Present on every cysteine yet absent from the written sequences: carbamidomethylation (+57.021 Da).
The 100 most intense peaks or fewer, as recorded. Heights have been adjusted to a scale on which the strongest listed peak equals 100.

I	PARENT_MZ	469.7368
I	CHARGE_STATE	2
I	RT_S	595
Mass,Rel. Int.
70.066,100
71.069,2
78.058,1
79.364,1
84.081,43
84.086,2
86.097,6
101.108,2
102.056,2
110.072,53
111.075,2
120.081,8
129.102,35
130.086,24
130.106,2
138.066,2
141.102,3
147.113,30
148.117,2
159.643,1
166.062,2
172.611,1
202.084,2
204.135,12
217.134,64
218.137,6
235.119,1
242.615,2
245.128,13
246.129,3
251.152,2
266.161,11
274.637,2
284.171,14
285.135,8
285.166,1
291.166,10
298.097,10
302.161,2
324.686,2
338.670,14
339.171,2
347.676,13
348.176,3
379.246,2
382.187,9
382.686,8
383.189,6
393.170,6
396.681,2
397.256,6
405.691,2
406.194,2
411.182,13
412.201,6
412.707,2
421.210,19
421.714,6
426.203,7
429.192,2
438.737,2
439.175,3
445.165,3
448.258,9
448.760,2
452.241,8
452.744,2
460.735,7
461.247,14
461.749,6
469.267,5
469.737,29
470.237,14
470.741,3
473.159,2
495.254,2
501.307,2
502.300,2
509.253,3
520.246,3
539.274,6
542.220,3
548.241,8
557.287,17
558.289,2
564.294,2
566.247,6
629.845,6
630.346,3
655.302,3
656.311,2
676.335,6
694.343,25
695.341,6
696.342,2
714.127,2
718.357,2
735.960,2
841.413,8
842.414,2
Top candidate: PFHCIHK
P(correct): 99%
Mods: only the fixed ones
Monoisotopic mass: 937.4592 Da
Precursor error: -0.2 ppm
Matched intensity: 76%
Observed mass: 937.459 Da
What each peak is: 147.113: y1 | 284.171: y2 | 397.256: y3 | 557.287: y4 | 694.343: y5 | 347.676: y5 2+ | 841.413: y6 | 421.210: y6 2+ | 245.128: b2 | 382.187: b3 | 542.220: b4 | 655.302: b5 | 396.681: b6 2+ | 129.102: y1-H2O | 130.086: y1-NH3 | 266.161: y2-H2O | 379.246: y3-H2O | 539.274: y4-H2O | 217.134: a2 | 460.735: parent-H2O 2+ | 469.737: parent 2+ | 251.152: int. IH | 285.135: int. FH | 298.097: int. HC | 411.182: int. HCI | 445.165: int. FHC | 548.241: int. HCIH | 70.066: immonium P | 84.081: immonium K-NH3 | 86.097: immonium L/I | 101.108: immonium K | 110.072: immonium H | 120.081: immonium F | 71.069: immonium P iso1 | 111.075: immonium H iso1 | 130.106: y1-H2O iso1 | 148.117: y1 iso1 | 218.137: a2 iso1 | 246.129: b2 iso1 | 348.176: y5 2+ iso1 | 421.714: y6 2+ iso1 | 470.237: parent 2+ iso1 | 470.741: parent 2+ iso2 | 558.289: y4 iso1 | 695.341: y5 iso1 | 696.342: y5 iso2 | 842.414: y6 iso1

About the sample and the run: Sampled organism(s): Homo sapiens. Sample conditions: strain: U2OS; treatment: hydroxyurea; time: 24 h; extract: His10-SUMO-2 conjugate purification (denaturing). Digestion enzyme: trypsin. The experiment used HCD for fragmentation.